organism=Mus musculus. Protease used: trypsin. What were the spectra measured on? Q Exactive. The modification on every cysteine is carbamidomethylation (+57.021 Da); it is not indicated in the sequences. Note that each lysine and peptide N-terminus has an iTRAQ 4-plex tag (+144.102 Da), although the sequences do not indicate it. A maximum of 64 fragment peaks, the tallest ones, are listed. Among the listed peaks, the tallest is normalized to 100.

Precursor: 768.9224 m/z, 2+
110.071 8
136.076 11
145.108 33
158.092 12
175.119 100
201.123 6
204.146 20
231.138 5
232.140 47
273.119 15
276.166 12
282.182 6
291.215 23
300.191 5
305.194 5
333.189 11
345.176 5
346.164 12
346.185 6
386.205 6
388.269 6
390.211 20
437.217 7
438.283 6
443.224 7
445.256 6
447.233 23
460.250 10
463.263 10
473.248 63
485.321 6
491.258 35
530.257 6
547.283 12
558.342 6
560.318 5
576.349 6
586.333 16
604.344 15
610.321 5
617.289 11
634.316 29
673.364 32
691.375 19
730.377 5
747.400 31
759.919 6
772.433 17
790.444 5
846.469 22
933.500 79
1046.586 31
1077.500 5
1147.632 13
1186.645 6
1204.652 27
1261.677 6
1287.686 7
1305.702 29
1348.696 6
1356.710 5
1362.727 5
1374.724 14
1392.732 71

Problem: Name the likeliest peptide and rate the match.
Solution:
1. STGTISVISSGLDR	high, 99%

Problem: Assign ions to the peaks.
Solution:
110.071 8 ?
136.076 11 ?
145.108 33 whole tag
158.092 12 y1-NH3
175.119 100 y1
201.123 6 internal IS
204.146 20 a1
231.138 5 ?
232.140 47 b1
273.119 15 y2-NH3
276.166 12 ?
282.182 6 internal ISV-H2O
291.215 23 ?
300.191 5 internal ISV
305.194 5 a2
333.189 11 b2
345.176 5 internal ISSG
346.164 12 ?
346.185 6 ?
386.205 6 y3-NH3
388.269 6 ?
390.211 20 b3
437.217 7 ?
438.283 6 ?
443.224 7 y4-NH3
445.256 6 ?
447.233 23 ?
460.250 10 y4
463.263 10 a4
473.248 63 b4-H2O
485.321 6 ?
491.258 35 b4
530.257 6 y5-NH3
547.283 12 y5
558.342 6 ?
560.318 5 ?
576.349 6 a5
586.333 16 b5-H2O
604.344 15 b5
610.321 5 ?
617.289 11 y6-NH3
634.316 29 y6
673.364 32 b6-H2O
691.375 19 b6
730.377 5 y7-NH3
747.400 31 y7
759.919 6 precursor-H2O²⁺
772.433 17 b7-H2O
790.444 5 b7
846.469 22 y8
933.500 79 y9
1046.586 31 y10
1077.500 5 ?
1147.632 13 y11
1186.645 6 y12-H2O
1204.652 27 y12
1261.677 6 ?
1287.686 7 y13-H2O
1305.702 29 y13
1348.696 6 ?
1356.710 5 ?
1362.727 5 b13
1374.724 14 ?
1392.732 71 ?

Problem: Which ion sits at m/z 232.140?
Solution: Peak m/z 232.140 -> b1: the first residue (S), charge 1+.

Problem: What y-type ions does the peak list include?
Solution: y1, y4, y5, y6, y7, y8, y9, y10, y11, y12 and y13.